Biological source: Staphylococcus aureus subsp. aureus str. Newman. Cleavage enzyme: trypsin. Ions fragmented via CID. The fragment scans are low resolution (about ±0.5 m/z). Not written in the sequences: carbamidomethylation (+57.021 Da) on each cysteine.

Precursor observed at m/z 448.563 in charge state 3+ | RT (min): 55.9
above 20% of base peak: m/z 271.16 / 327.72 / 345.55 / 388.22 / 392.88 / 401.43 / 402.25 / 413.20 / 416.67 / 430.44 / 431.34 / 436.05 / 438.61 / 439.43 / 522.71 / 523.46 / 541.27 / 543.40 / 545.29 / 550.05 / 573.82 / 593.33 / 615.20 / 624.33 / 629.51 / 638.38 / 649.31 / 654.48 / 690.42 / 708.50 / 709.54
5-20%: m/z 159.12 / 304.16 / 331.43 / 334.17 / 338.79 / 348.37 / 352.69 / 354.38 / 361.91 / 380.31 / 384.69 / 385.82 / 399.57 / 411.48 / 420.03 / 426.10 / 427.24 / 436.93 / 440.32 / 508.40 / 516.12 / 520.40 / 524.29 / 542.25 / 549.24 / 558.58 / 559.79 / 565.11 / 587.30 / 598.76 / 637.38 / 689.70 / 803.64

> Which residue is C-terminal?
Glutamate [E].

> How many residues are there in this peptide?
11 amino acid residues.

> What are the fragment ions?
271.16 = y4²⁺; 327.72 = y5²⁺; 380.31 = b4; 401.43 = y6²⁺; 402.25 = b7²⁺; 413.20 = y3; 541.27 = y4; 542.25 = y4 13C; 543.40 = b5; 654.48 = y5; 690.42 = b6

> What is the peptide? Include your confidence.
1) R[Label:13C(6)15N(4)]GVGYFLQQHE (very strong)

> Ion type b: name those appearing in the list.
b4, b5, b6 and b7.

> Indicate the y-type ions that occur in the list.
y3, y4, y5 and y6.

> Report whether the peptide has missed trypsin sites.
Count: 0.